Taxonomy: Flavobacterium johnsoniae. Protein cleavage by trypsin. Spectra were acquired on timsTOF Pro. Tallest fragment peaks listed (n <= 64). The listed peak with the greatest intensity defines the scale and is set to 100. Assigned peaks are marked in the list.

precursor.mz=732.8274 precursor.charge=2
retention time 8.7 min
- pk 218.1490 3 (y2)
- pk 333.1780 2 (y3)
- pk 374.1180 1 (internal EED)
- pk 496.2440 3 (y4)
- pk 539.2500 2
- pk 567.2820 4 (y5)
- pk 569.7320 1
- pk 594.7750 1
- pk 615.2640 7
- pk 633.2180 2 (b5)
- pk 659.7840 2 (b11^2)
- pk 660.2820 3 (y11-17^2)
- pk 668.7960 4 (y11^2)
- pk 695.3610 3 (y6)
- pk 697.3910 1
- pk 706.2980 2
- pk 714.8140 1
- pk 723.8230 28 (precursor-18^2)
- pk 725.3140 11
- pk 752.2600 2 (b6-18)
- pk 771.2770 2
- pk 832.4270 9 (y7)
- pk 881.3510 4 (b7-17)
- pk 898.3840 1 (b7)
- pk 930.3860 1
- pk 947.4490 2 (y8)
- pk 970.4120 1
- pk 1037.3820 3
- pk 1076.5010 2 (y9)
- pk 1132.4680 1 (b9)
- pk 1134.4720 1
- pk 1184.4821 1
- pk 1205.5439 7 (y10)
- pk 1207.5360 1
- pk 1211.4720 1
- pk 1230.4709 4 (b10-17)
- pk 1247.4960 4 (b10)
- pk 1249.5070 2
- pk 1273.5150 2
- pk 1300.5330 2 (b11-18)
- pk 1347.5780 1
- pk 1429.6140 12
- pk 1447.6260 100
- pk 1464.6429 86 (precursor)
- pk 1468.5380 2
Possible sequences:
1) QMEEDHKAYDAK - 99%
Error: +3.5 ppm
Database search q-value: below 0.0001
Source protein: LTXXQ motif family protein (SAMN05444388_11379, A0A1M5UB45)
Residues: 202-213
Species: Flavobacterium johnsoniae
Neutral mass: 1463.640 Da